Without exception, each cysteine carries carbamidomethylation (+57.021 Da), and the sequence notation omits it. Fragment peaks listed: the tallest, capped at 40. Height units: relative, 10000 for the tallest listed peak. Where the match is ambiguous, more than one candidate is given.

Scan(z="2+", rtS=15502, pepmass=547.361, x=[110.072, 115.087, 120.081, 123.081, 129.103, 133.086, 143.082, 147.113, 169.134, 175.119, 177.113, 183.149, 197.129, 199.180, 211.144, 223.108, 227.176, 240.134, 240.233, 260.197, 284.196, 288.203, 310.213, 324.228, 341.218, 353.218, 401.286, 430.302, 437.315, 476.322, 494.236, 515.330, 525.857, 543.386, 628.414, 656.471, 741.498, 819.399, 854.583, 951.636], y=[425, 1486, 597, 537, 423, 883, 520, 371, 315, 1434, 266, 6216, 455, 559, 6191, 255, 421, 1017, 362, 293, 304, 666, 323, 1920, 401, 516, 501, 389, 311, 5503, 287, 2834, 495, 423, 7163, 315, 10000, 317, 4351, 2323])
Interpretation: [Carbamyl]-VPLILNLIR
Confidence: 0.99
Formula: C51H92N14O12
Calculated mass: 1092.7019 Da
Share of listed intensity explained: 87%
From protein: Mediator of RNA polymerase II transcription subunit 1 (MED1, Q15648)
Species: Homo sapiens
Neutral mass: 1092.707 Da
Order not fixed by the main ion series: none
Fragment annotation: a_1 (115.087), b_1 (143.082), y_1 (175.119), PL-CO internal (183.149), LI-CO internal (199.180), PL internal (211.144), LI internal (227.176), b_2 (240.134), y_2 (288.203), PLI internal (324.228), ILN internal (341.218), b_3 (353.218), y_3 (401.286), PLIL internal (437.315), y_8++ (476.322), y_4 (515.330), y_5 (628.414), y_6 (741.498), y_7 (854.583), y_8 (951.636)

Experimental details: The biological material was derived from Homo sapiens. Sample details: material: cell line; strain: SNU119. Proteolysis: trypsin. Fragmentation by HCD.